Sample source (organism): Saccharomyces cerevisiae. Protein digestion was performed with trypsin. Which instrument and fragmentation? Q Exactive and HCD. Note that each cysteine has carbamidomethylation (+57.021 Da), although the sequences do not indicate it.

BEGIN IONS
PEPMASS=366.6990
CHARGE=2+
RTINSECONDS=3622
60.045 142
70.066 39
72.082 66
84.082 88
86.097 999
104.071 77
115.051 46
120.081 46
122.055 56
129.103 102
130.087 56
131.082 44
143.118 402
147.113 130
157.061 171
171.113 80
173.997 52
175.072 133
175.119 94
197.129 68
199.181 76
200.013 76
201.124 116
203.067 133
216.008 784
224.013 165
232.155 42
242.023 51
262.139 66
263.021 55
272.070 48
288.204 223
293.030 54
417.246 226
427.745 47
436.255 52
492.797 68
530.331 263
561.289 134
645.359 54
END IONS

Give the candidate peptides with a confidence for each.
* SDAQAIK (high)

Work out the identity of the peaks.
147.113 is y1 | 530.331 is y5 | 645.359 is y6 | 203.067 is b2 | 129.103 is y1-18 | 130.087 is y1-17 | 60.045 is a1 | 175.072 is a2 | 84.082 is Imm-K-17 | 86.097 is Imm-L/I

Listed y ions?
y1, y5 and y6.

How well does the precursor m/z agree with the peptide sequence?
The expected m/z is 366.6980, making the error +2.8 ppm.

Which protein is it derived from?
Small ribosomal subunit protein uS2A (RPS0A, P32905), residues 128 to 134.